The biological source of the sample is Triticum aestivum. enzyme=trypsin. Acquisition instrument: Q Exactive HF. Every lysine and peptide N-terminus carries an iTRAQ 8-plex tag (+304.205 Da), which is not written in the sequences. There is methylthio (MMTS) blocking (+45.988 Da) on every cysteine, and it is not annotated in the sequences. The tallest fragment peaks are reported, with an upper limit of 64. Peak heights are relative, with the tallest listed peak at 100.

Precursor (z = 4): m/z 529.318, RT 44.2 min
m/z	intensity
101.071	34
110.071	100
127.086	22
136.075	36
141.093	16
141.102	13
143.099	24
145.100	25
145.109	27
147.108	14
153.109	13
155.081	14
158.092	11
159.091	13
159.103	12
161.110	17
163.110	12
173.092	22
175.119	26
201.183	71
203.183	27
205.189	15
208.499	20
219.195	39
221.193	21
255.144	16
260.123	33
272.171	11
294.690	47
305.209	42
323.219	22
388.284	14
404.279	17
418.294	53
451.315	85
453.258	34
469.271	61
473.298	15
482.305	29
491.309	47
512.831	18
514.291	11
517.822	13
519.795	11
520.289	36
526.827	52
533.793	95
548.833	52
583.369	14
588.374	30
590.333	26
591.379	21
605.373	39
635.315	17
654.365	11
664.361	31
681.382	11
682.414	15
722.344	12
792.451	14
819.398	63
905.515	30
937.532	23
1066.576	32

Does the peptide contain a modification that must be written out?
No.

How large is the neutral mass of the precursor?
2113.243 Da = 4 × (m/z − 1.00728).

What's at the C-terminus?
Lysine [K].

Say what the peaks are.
451.32 [y1 +K], 588.37 [y2 +H], 294.69 [y2^2], 905.52 [y5 +PGY], 453.26 [y5^2], 418.29 [b1 +I], 664.36 [b3 +MD], 548.83 [b4^2 +K], 605.37 [b5^2 +L], 682.41 [b7^2 +PG], 792.45 [internal MDKL], 110.07 [H immonium], 136.08 [Y immonium], 305.21 [whole tag]

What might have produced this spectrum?
IMDKLPGYHK
Estimated probability: 99%